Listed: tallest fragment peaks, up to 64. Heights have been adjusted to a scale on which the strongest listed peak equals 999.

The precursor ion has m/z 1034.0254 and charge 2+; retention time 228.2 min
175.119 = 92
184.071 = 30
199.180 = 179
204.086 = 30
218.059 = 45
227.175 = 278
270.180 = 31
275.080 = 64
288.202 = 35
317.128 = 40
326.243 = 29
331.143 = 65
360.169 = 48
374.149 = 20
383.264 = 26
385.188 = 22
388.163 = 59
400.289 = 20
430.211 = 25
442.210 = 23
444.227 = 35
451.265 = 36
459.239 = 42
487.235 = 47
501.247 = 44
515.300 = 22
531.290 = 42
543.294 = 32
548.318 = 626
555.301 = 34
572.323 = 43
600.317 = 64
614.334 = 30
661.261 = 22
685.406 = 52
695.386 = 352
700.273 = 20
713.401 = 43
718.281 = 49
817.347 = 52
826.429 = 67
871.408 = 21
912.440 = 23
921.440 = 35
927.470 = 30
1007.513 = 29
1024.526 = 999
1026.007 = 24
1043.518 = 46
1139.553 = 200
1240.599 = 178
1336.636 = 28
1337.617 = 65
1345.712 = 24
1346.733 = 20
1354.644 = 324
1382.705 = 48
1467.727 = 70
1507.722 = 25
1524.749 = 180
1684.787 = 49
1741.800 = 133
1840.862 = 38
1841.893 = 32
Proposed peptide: LLVGC(+57.02)GLNTDPTMFPYLR (secure)
PTMs: carbamidomethylation on C5; Elemental formula: C93H147N23O26S2; Calculated monoisotopic mass: 2066.0329 Da; Organism: Homo sapiens
Peak annotations: y1 175.119 | a2 199.180 | int(GC(+57.02)) 218.059 | b2 227.175 | int(LVG) 270.180 | int(GC(+57.02)G) 275.080 | y2 288.202 | int(VGC(+57.02)) 317.128 | b3 326.243 | int(C(+57.02)GL) 331.143 | int(VGC(+57.02)G) 374.149 | b4 383.264 | int(GC(+57.02)GL) 388.163 | int(LVGC(+57.02)) 430.211 | y3 451.265 | a5 515.300 | y4-NH3 531.290 | b5 543.294 | y4 548.318 | a6 572.323 | b6 600.317 | a7 685.406 | y5 695.386 | b7 713.401 | y6 826.429 | y15²⁺ 871.408 | y7 927.470 | y8 1024.526 | b10 1043.518 | y9 1139.553 | y10 1240.599 | y11-H2O 1336.636 | y11-NH3 1337.617 | y11 1354.644 | y12 1467.727 | y13-NH3 1507.722 | y13 1524.749 | y14 1684.787 | y15 1741.800 | y16 1840.862

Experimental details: The sample comes from Homo sapiens. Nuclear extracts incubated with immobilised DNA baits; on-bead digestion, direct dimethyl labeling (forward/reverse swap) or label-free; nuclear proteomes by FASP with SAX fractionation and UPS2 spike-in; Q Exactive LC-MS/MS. Conditions of this sample: material: peripheral blood mononuclear cell nuclear extract; treatment: none (nuclear proteome); extract: nuclear extract, FASP digest; method: label-free, SAX fractionation; fraction: SAX pH 6. Digestion protease: trypsin. Fragmentation was carried out by HCD.